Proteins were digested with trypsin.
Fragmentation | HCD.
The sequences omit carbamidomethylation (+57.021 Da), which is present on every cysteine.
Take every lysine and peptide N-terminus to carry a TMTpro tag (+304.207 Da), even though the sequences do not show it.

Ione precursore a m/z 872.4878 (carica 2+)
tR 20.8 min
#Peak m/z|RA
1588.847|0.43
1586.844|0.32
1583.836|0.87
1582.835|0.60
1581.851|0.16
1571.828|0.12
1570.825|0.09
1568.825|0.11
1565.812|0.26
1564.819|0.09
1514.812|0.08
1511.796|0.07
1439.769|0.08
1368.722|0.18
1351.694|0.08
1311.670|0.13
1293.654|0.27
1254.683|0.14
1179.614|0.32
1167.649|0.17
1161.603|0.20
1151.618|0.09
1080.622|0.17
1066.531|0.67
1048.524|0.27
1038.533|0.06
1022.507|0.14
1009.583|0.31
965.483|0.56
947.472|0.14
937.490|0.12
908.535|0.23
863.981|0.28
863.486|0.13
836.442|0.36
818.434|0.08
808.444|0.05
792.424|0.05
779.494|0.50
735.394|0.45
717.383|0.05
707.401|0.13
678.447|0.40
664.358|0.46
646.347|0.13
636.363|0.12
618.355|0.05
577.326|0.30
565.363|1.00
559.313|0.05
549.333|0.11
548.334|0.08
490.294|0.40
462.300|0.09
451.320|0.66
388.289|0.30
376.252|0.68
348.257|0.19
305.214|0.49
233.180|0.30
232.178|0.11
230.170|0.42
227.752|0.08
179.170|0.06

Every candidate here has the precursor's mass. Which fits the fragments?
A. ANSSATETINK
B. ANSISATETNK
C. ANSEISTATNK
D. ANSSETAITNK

ANSSATETINK (A).

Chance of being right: 0.99
What each peak is:
| m/z | ion |
|---|---|
| 305.214 | whole tag |
| 348.257 | a1 |
| 376.252 | b1 |
| 451.320 | y1 |
| 462.300 | a2 |
| 490.294 | b2 |
| 548.334 | y2-NH3 |
| 549.333 | a3 |
| 559.313 | b3-H2O |
| 565.363 | y2 |
| 577.326 | b3 |
| 636.363 | a4 |
| 646.347 | b4-H2O |
| 664.358 | b4 |
| 678.447 | y3 |
| 707.401 | a5 |
| 717.383 | b5-H2O |
| 735.394 | b5 |
| 779.494 | y4 |
| 808.444 | a6 |
| 818.434 | b6-H2O |
| 836.442 | b6 |
| 863.486 | prec-H2O 2+ |
| 863.981 | prec-NH3 2+ |
| 908.535 | y5 |
| 937.490 | a7 |
| 947.472 | b7-H2O |
| 965.483 | b7 |
| 1009.583 | y6 |
| 1038.533 | a8 |
| 1048.524 | b8-H2O |
| 1066.531 | b8 |
| 1080.622 | y7 |
| 1151.618 | a9 |
| 1161.603 | b9-H2O |
| 1167.649 | y8 |
| 1179.614 | b9 |
| 1254.683 | y9 |
| 1293.654 | b10 |
| 1351.694 | y10-NH3 |
| 1368.722 | y10 |